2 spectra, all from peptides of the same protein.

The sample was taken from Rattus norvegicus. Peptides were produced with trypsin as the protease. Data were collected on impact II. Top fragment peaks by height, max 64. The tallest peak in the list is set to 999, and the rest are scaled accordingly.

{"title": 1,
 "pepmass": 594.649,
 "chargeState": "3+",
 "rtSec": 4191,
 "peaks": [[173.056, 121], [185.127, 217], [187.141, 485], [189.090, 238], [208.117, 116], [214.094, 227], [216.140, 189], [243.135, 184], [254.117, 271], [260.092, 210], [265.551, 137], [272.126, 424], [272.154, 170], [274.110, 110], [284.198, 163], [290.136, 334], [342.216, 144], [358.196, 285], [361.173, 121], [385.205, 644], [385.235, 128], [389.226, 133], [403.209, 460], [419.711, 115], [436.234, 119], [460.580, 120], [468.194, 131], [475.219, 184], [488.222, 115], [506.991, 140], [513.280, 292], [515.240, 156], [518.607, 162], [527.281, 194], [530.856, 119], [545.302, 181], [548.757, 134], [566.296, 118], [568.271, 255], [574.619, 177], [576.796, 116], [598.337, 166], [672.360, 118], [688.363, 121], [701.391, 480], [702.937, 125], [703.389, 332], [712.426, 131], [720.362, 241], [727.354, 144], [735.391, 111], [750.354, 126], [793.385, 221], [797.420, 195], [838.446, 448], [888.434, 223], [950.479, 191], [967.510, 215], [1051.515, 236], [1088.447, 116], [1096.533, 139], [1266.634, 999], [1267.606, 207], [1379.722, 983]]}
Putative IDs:
#1 STTLIGLEEHLNALDR	99%
Assignments: 701.391 (y6) | 838.446 (y7) | 967.510 (y8) | 1096.533 (y9) | 1266.634 (y11) | 797.420 (y14++) | 189.090 (b2) | 290.136 (b3) | 1379.722 (b13) | 950.479 (y8-NH3) | 272.126 (b3-H2O) | 385.205 (b4-H2O) | 284.198 (internal LIG)

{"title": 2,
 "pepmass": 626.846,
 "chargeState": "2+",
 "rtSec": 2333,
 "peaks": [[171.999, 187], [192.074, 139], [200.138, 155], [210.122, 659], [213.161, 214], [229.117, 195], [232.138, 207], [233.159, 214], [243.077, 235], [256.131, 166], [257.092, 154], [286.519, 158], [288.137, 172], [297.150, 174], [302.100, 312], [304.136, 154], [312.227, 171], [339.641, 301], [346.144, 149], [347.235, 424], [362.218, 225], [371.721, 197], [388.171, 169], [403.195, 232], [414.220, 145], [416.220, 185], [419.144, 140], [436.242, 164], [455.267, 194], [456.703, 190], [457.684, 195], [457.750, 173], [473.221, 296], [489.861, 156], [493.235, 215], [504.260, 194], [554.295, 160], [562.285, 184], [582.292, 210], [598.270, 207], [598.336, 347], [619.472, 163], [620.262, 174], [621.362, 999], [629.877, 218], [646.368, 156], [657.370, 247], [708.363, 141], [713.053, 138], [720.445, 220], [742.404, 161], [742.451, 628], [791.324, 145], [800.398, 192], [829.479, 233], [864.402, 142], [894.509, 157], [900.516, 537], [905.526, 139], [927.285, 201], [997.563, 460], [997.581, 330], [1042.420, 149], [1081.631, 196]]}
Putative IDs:
#1 GPTPASPAQVLSK	99%
Assignments: 347.235 (y3) | 742.451 (y7) | 371.721 (y7++) | 829.479 (y8) | 900.516 (y9) | 997.563 (y10) | 598.336 (y12++) | 256.131 (b3) | 493.235 (b6-H2O)

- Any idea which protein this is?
  Triokinase/FMN cyclase (Tkfc, Q4KLZ6).

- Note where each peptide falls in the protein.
  STTLIGLEEHLNALDR (382-397), GPTPASPAQVLSK (422-434).

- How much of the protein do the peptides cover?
  A total of 29 of 578 residues (5%).